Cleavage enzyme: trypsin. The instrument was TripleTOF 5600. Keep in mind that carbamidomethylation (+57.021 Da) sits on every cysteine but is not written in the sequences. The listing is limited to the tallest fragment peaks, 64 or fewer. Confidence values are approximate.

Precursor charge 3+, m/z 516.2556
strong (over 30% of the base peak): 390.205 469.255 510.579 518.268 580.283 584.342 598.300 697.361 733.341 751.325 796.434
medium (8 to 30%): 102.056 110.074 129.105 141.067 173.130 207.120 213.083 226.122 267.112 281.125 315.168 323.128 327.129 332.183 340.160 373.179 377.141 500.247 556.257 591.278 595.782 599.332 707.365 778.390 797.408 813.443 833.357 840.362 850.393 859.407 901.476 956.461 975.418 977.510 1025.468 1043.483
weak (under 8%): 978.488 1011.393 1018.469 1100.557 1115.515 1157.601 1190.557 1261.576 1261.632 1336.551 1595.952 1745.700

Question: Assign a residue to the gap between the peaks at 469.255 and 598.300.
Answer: The interval measures 129.045 and matches glutamate (E), residue mass 129.043.

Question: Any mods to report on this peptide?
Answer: No modification to report.

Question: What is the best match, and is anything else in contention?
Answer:
  NNKFSCVVEHQGK - 99%

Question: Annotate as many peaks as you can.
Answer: [(469.26, "y4"), (598.30, "y5"), (697.36, "y6"), (796.43, "y7"), (956.46, "y8"), (1043.48, "y9"), (1190.56, "y10"), (595.78, "y10^2"), (591.28, "b5"), (751.33, "b6"), (850.39, "b7"), (315.17, "y3-NH3"), (580.28, "y5-H2O"), (390.21, "y7-NH3^2"), (1025.47, "y9-H2O"), (340.16, "b3-NH3"), (833.36, "b7-NH3"), (510.58, "precursor-NH3^3"), (102.06, "imm(E)"), (110.07, "imm(H)")]